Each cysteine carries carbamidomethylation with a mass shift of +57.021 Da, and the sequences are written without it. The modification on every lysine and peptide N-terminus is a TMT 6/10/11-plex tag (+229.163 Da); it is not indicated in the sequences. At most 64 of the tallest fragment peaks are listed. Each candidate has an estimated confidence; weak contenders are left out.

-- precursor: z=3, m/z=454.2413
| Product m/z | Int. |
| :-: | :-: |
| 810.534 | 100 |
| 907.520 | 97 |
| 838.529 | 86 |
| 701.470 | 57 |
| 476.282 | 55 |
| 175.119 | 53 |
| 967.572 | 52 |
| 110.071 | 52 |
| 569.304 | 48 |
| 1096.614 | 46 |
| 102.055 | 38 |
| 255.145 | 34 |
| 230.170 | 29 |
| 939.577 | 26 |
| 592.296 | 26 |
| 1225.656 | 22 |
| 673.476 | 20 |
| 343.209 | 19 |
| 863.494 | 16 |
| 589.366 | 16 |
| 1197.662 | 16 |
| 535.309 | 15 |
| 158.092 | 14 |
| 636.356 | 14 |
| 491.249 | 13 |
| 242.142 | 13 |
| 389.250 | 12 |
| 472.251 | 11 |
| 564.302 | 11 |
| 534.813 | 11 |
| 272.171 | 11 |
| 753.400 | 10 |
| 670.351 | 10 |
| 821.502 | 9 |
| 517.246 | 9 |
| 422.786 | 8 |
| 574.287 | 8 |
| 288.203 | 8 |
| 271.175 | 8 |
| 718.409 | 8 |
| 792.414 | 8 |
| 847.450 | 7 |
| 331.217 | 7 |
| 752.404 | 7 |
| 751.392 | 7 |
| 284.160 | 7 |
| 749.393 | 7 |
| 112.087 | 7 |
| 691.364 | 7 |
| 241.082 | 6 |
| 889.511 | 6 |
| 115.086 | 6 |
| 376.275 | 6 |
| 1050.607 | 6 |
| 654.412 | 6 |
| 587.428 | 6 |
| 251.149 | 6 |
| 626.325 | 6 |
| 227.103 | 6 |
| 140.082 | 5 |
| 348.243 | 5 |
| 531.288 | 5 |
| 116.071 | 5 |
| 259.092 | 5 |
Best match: TCTVTPEAPR
Probability correct: 0.99
Could also be: -
Molecular formula: C54[13C]4H98N15[15N]O19S
Calculated mass: 1359.7019 Da
Explained intensity: 28%
Protein: V-set and immunoglobulin domain-containing protein 10-like (VSIG10L, Q86VR7)
Position in protein: 571-580
Order taken from the database: none
Annotated peaks: 175.119 y1, 569.304 y5, 102.055 imm E, 255.145 y2-NH3, 230.170 cleaved tag, 592.296 b3, 343.209 y3, 158.092 y1-NH3, 491.249 b2, 472.251 y4, 564.302 a3, 272.171 y2, 670.351 y6, 574.287 b3-H2O, 792.414 b5, 331.217 b1, 112.087 imm R-NH3, 691.364 b4

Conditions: Origin (species): Homo sapiens. Conditions of this sample: material: esophageal biopsy; multiplexed: Barrett's esophagus, paired adjacent normal and non-Barrett's control biopsies. Digested with trypsin. MS used: Q Exactive HF-X. These are deconvoluted peaks, so an ion of higher charge, the precursor included, can appear at its 1+ m/z.